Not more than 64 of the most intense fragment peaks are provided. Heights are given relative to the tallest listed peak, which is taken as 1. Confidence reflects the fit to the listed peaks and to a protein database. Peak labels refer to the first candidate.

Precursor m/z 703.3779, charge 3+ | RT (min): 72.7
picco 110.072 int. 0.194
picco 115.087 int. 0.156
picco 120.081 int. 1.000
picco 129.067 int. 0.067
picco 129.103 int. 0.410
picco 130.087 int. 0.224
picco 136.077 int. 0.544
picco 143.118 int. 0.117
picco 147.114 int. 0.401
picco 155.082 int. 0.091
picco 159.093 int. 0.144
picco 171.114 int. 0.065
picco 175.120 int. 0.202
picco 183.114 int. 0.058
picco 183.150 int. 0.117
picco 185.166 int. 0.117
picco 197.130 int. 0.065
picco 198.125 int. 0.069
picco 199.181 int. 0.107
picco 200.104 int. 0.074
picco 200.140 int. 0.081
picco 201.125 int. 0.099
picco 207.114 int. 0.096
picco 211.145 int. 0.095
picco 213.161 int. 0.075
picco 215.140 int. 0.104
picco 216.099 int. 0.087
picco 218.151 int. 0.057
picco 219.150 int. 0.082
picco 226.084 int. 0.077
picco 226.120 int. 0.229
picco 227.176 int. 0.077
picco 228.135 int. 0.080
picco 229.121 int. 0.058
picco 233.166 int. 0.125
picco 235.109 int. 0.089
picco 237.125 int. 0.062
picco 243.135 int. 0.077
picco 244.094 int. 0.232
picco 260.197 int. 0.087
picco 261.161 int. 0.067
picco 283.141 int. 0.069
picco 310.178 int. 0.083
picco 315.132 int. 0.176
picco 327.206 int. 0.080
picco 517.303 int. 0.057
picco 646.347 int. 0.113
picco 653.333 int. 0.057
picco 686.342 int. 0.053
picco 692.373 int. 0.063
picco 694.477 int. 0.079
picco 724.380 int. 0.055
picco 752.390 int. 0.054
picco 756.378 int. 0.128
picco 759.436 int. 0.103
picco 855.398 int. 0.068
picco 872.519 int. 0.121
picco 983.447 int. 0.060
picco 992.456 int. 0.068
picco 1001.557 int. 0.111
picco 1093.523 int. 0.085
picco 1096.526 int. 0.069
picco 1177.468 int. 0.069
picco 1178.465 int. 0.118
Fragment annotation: y1-H2O at 129.103, y1-NH3 at 130.087, y1 at 147.114, a2 at 216.099, b2-H2O at 226.084, internal GPA at 226.120, b2 at 244.094, y2 at 260.197, b3 at 315.132, y4 at 517.303, y5 at 646.347, b7 at 653.333, b8 at 752.390, y6 at 759.436, y7 at 872.519, y8 at 1001.557
Putative peptide: NEALGPAVQNLELLEEQLK - secure, 99%
Chemical formula: C92H154N24O32; Calculated monoisotopic mass: 2107.1161 Da; Share of listed intensity explained: 31%; Backbone bonds with an ion: 11 of 18; Stretches of unproven order: N1-E2, L4-A7, Q9-L11, E16-Q17

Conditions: Protease for the digest: trypsin. The data were collected using HCD fragmentation.